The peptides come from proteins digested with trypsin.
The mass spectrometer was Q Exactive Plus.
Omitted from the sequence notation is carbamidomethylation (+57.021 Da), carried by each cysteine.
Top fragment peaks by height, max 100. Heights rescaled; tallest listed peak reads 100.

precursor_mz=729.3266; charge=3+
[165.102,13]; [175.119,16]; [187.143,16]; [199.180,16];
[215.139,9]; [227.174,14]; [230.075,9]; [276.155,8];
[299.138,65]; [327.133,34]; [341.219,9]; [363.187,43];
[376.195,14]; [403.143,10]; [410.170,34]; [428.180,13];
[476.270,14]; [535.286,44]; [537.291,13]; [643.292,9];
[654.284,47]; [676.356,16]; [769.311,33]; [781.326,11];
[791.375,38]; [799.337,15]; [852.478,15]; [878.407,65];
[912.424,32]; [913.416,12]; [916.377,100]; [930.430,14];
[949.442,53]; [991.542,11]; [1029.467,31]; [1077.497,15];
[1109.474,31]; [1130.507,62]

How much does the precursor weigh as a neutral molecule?
2184.958 Da, which is the difference m/z − 1.00728 multiplied by 3.

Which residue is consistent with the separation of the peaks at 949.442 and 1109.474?
Here the gap is 160.032, a match for cysteine (C) with carbamidomethylation with its residue mass of 160.031.

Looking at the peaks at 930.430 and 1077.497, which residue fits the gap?
The match is phenylalanine (F): gap 147.067, residue mass 147.068.

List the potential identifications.
QEHTFSSLFCASDAEISEK
Probability: 0.99

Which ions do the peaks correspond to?
* 276.155 = y2
* 363.187 = y3
* 403.143 = internal-SDAE
* 476.270 = y4
* 676.356 = y6
* 791.375 = y7
* 799.337 = b7-H2O
* 878.407 = y8
* 912.424 = b8-H2O
* 930.430 = b8
* 949.442 = y9
* 1029.467 = y18²⁺
* 1077.497 = b9
* 1109.474 = y10